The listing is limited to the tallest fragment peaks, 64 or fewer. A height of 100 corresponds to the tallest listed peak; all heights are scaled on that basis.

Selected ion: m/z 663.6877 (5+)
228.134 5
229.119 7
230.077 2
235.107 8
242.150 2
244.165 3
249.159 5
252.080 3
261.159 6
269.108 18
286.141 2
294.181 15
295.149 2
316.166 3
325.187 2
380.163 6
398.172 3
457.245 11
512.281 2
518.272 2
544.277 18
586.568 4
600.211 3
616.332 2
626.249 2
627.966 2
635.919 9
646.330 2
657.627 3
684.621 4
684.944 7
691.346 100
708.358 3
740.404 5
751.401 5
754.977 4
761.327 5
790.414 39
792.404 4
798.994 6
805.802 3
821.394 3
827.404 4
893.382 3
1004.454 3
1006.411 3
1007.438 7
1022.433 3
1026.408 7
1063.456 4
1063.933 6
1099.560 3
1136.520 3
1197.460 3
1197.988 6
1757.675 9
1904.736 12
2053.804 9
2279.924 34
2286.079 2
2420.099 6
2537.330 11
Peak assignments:
294.181 → y2 +FK
457.245 → y3 +Y
544.277 → y4 +S
691.346 → y5 +F
790.414 → y6 +V
269.108 → b2 +MH
600.211 → b5 +SED
805.802 → b13²⁺
1757.675 → b14 +F
586.568 → b14³⁺
1904.736 → b15 +F
1026.408 → b16²⁺ +F
2279.924 → b18 +LD
229.119 → int(LD)
230.077 → int(DN)
235.107 → int(FS)
261.159 → int(FL)
380.163 → int(FSY-H2O)
398.172 → int(FSY)
Assignment: MHSEDSPDH[+57.0215]HDHQFFFLDNMVFSYFK - 0.10; MHSEDSPDHH[+57.0215]DHQFFFLDNMVFSYFK - 0.10; MHSEDSPDHHDH[+57.0215]QFFFLDNMVFSYFK - 0.10; something unlisted - 0.70
The fragments leave the site open.
Neutral mass: 3313.402 Da

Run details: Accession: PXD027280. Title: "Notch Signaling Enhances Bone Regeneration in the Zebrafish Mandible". The material is from Danio rerio. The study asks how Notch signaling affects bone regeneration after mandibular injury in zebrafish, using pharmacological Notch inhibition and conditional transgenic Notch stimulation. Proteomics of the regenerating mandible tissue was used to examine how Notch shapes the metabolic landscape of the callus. The sample: material: regenerating mandible tissue. For digestion, trypsin was used. Tandem mass spectra were obtained on Q Exactive HF. Fragments with a clear isotope pattern were recalculated as singly charged ions.